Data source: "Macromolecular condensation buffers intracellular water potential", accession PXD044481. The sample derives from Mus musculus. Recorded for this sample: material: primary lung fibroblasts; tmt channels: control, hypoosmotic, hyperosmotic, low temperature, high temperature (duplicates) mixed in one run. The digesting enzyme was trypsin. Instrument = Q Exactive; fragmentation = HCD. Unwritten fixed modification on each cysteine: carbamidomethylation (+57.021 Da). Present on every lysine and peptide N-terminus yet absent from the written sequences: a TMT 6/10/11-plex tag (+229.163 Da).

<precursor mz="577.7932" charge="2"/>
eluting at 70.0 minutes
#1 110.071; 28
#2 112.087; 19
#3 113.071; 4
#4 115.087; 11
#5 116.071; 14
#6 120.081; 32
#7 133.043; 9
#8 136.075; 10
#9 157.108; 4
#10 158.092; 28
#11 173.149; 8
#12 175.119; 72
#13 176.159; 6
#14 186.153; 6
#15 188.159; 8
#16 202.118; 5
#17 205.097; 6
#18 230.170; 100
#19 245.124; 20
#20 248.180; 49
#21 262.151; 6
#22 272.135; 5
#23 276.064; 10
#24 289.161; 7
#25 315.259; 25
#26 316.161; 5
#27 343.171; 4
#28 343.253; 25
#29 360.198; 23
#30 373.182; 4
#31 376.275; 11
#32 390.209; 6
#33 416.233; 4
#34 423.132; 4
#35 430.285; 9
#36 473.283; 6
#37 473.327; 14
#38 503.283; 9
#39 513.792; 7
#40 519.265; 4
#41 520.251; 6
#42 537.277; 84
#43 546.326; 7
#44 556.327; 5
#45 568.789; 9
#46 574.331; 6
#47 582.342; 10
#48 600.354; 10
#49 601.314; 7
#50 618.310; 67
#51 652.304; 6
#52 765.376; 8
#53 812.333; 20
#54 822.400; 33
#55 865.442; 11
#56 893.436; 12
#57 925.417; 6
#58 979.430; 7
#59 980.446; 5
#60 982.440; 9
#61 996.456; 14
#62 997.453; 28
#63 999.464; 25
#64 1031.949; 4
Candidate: ICDFGASR, probability 0.99
Monoisotopic mass: 1153.5753 Da | Share of listed intensity explained: 63% | Bonds covered: 7 of 7 | From protein: Mitogen-activated protein kinase kinase kinase 20 (Map3k20, Q9ESL4) | Protein positions: 149-156 | Taxon: Mus musculus | Measured neutral mass: 1153.572 Da
Matched peaks:
175.119  y1
262.151  y2
390.209  y4
537.277  y5
652.304  y6
812.333  y7
343.253  b1
503.283  b2
618.310  b3
765.376  b4
822.400  b5
893.436  b6
157.108  y1-H2O
158.092  y1-NH3
245.124  y2-NH3
316.161  y3-NH3
373.182  y4-NH3
519.265  y5-H2O
520.251  y5-NH3
315.259  a1
865.442  a6
568.789  prec-H2O++
205.097  internal-FG
276.064  internal-CD
423.132  internal-CDF
112.087  imm. R-NH3
120.081  imm. F
133.043  imm. C(cam)
230.170  cleaved tag